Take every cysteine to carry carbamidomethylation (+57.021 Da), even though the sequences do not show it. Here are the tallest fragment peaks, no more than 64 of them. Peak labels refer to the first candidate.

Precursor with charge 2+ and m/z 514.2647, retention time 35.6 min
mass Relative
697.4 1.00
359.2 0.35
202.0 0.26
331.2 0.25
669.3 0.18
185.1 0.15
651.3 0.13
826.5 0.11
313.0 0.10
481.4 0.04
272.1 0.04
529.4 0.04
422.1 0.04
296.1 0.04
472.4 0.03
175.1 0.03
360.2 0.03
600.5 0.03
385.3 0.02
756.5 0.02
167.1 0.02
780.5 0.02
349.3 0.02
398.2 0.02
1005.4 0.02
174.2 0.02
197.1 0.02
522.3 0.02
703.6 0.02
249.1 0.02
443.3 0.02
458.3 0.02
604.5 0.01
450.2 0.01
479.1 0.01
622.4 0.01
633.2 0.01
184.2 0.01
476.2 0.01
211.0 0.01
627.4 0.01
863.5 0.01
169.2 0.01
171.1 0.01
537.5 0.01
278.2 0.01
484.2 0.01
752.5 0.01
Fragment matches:
175.1: y1
272.1: y2
359.2: y3
472.4: y4
529.4: y5
600.5: y6
697.4: y7
826.5: y8
202.0: b2
331.2: b3
669.3: b7
756.5: b8
185.1: b2-17
313.0: b3-18
481.4: b5-18
651.3: b7-18
360.2: y3+i
Possible identities:
1. NSEPAGISPR (confidence 0.99)
Mods: none
Molecular formula: C42H70N14O16
Cleavages seen: 8 of 9
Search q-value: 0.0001
Precursor neutral mass: 1026.515 Da
Stretches of unproven order: N1-S2

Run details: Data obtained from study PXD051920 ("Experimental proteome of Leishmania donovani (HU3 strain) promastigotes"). The biological source of the sample is Leishmania donovani. Conditions of this sample: strain: HU3; material: promastigote cells; time: mid-logarithmic growth phase; medium: RPMI with 10% fetal bovine serum and hemin. Peptides were produced with trypsin as the protease. Data acquired on LTQ Orbitrap Velos. Fragment m/z values are accurate only to about 0.5.